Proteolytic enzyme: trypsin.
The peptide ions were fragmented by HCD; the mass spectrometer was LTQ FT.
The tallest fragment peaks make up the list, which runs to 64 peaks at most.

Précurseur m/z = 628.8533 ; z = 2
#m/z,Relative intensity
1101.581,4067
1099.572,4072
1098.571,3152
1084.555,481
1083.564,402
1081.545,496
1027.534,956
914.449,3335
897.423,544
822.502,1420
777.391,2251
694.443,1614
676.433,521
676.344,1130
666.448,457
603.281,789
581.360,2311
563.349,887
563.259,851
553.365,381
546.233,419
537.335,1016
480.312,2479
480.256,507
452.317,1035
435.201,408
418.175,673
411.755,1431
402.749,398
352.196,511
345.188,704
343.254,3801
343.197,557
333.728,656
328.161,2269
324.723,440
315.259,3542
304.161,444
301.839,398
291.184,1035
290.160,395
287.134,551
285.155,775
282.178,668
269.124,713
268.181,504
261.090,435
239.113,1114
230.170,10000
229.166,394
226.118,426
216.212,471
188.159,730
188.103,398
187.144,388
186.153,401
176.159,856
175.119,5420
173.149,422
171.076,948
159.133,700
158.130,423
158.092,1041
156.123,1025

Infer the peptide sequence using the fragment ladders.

A precursor at m/z 628.8533 with charge 2+ means a neutral mass of 1255.692 Da.

We read the y series from the C-terminus, starting from water plus a proton (19.018):
y1 175.119: +156.101 = R
y2 304.161: +129.042 = E
y3 435.201: +131.040 = M
y4 563.259: +128.058 = Q
y5 676.344: +113.085 = L/I
y6 777.391: +101.047 = T
y7 914.449: +137.058 = H
Intact peptide (MH+) less the final y ion: 342.25 = L/I with the terminal +229.16

With a proton (1.007) as the starting point, the b ladder from the N-terminus reads:
b1 343.254: +342.247 = L/I with the terminal +229.16
b2 480.312: +137.058 = H
b3 581.360: +101.048 = T
b4 694.443: +113.083 = L/I
b5 822.502: +128.059 = Q
Gap from the last b ion to MH+ - H2O: 416.19 = a gap of unknown composition

So the match is [+229.1629]-LHTIQMER, and its mass works out to 1255.691 Da. The mass differences alone cannot distinguish L from I.

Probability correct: 0.99
Peak assignments:
y1-NH3	158.092
y1	175.119
tag ion	230.170
HT internal	239.113
ME internal	261.090
y2-NH3	287.134
y2	304.161
a1	315.259
TIQ internal	343.197
b1	343.254
HTI internal	352.196
b5-H2O 2+	402.749
b5 2+	411.755
y3-NH3	418.175
y3	435.201
a2	452.317
HTIQ internal	480.256
b2	480.312
y4-NH3	546.233
a3	553.365
y4	563.259
b3-H2O	563.349
b3	581.360
a4	666.448
y5	676.344
b4-H2O	676.433
b4	694.443
y6	777.391
b5	822.502
y7-NH3	897.423
y7	914.449